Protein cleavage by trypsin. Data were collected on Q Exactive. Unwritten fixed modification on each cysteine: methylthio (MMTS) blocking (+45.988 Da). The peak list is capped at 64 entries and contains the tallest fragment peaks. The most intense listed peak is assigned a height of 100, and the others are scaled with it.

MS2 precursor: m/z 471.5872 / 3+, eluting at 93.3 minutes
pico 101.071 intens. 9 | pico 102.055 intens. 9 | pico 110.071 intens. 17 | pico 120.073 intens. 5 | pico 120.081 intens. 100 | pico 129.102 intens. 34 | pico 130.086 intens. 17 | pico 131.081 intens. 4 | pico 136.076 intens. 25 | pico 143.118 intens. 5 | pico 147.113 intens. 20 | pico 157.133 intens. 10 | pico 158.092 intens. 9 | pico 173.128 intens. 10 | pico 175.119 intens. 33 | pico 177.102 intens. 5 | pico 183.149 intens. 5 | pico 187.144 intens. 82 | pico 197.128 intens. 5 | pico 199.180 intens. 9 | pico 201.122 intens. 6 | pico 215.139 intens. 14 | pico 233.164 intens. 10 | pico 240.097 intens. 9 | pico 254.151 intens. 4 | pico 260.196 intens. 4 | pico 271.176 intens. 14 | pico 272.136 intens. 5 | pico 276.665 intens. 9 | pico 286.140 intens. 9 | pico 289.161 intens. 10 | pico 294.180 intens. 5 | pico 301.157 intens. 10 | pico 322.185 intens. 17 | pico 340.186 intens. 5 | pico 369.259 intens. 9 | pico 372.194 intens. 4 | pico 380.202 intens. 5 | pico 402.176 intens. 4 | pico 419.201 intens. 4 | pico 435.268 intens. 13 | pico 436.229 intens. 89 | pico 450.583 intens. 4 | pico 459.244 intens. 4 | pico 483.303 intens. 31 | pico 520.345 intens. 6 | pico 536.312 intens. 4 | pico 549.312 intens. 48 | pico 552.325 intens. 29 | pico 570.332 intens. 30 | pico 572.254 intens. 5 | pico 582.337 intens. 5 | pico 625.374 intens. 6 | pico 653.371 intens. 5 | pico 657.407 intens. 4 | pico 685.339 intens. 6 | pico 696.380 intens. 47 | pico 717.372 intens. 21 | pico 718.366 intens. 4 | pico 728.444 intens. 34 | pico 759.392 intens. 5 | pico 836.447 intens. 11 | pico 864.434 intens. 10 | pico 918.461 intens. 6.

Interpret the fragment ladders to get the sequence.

The 3+ precursor ion, m/z 471.5872, has neutral mass 1411.740 Da.

Reading from the C-terminal end, the y series starts at water plus a proton (19.018):
y1 175.119: +156.101 = R
y2 289.161: +114.042 = N
y3 436.229: +147.068 = F
y4 549.312: +113.083 = L/I
y5 696.380: +147.068 = F
Gap from the last y ion to MH+: 716.37 = a gap that this step does not resolve

Start at 1.007 (a proton) and follow the b series from the N-terminus:
b? 369.259: +368.252 = a gap that this step does not resolve
b? 483.303: +114.044 = N
b? 570.332: +87.029 = S
b? 717.372: +147.040 = M(+15.99)
b? 864.434: +147.062 = F

These steps get as far as <gap 368.252>NSM[Oxidation]FLFNR, leaving the gaps open. I and L are not distinguished.

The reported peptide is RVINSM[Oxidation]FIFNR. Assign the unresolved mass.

RVI weighs 368.254, for the gap of 368.252.
Calculated mass 1411.739 Da; observed 1411.740 Da.

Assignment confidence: 0.99
Assignments: {"175.119": "y1+", "289.161": "y2+", "436.229": "y3+", "549.312": "y4+", "696.380": "y5+", "369.259": "b3+", "483.303": "b4+", "570.332": "b5+", "717.372": "b6+", "864.434": "b7+", "158.092": "y1-NH3+", "272.136": "y2-NH3+", "419.201": "y3-NH3+", "120.081": "b2-NH3++", "552.325": "b5-H2O+", "276.665": "b5-H2O++", "653.371": "b6-CH4SO+"}